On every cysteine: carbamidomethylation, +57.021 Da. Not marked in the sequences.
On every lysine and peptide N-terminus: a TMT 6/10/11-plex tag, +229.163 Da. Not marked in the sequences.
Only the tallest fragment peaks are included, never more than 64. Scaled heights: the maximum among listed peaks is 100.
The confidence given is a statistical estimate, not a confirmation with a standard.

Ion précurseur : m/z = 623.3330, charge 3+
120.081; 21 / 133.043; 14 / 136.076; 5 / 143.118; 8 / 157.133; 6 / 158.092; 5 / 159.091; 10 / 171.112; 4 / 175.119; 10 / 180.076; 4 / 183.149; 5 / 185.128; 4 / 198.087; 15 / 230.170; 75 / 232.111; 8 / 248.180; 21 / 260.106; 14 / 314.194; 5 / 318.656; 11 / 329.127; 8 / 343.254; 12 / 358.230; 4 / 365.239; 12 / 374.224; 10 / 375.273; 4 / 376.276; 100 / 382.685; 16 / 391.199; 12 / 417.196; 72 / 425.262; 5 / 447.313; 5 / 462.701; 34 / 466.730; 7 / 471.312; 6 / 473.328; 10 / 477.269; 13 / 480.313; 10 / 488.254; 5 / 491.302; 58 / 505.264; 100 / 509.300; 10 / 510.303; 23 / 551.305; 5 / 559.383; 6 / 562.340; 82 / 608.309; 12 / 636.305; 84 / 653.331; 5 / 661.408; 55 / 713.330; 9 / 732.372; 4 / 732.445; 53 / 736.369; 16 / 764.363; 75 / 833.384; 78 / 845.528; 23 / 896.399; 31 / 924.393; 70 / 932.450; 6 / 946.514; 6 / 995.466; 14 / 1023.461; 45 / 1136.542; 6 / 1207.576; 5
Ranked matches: {"SGMMQCVIAVADK": "99%"}
Modified residues: only the fixed ones; Share of listed intensity explained: 67%; Bonds covered: 11 of 12; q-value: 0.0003; Measured neutral mass: 1866.977 Da
Fragment ions: y1 +K at 376.276 | y2 +D at 491.302 | y3 +A at 562.340 | y4 +V at 661.408 | y5 +A at 732.445 | y6 +I at 845.528 | b2 +SG at 374.224 | b3 +M at 505.264 | b4 +M at 636.305 | b5 +Q at 764.363 | b6 +C at 924.393 | b7 +V at 1023.461 | b8 +I at 1136.542 | b9 +A at 1207.576 | a3 at 477.269 | a4 at 608.309 | a5 at 736.369 | a6 at 896.399 | a7 at 995.466 | int AV-CO at 143.118 | int IA-CO at 157.133 | int AV at 171.112 | int IA at 185.128 | int MQ-CO at 232.111 | int MQ at 260.106 | immonium C(cam) at 133.043 | whole tag at 230.170

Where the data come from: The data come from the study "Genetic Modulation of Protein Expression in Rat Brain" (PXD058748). Source organism: Rattus norvegicus. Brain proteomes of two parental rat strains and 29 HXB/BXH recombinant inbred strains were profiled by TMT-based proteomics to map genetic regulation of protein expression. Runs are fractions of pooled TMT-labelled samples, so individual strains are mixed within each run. The sample: material: whole brain. The proteins had been digested by trypsin. Note that the data were acquired on Orbitrap Fusion with HCD fragmentation.